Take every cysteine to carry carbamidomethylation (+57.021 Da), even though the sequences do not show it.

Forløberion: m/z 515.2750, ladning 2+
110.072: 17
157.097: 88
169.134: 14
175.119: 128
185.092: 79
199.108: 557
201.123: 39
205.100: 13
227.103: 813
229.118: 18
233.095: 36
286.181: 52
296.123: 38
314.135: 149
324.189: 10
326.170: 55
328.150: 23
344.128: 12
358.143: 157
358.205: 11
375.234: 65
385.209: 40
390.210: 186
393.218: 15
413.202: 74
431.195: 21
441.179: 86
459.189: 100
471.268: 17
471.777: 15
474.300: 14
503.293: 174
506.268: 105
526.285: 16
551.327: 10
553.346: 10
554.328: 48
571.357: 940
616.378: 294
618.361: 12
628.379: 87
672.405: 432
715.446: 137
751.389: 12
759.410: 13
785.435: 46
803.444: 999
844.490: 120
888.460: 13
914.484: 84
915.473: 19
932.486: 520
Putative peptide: PEMTPVSLR
Probability correct: 99%
Could also be: none in contention
PTMs: none
Formula: C44H76N12O14S
Theoretical neutral mass: 1028.5325 Da
Precursor error: +2.9 ppm
Intensity explained: 76%
Cleavages seen: 7 of 8
Protein: GAS2-like protein 1 (GAS2L1, Q99501)
Protein positions: 318-326
Matched peaks:
- 175.119: y1 +R
- 375.234: y3 +SL
- 474.300: y4 +V
- 571.357: y5 +P
- 286.181: y5++
- 672.405: y6 +T
- 803.444: y7 +M
- 932.486: y8 +E
- 227.103: b2 +PE
- 358.143: b3 +M
- 459.189: b4 +T
- 358.205: y3-NH3
- 553.346: y5-H2O
- 554.328: y5-NH3
- 785.435: y7-H2O
- 393.218: y7-H2O++
- 914.484: y8-H2O
- 441.179: b4-H2O
- 199.108: a2
- 431.195: a4
- 506.268: precursor-H2O++
- 201.123: SL internal
- 205.100: MT-CO internal
- 233.095: MT internal
- 385.209: TPVS internal

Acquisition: The sample was prepared from Homo sapiens. Proteins were cut into peptides with trypsin. The peptide ions were fragmented by HCD.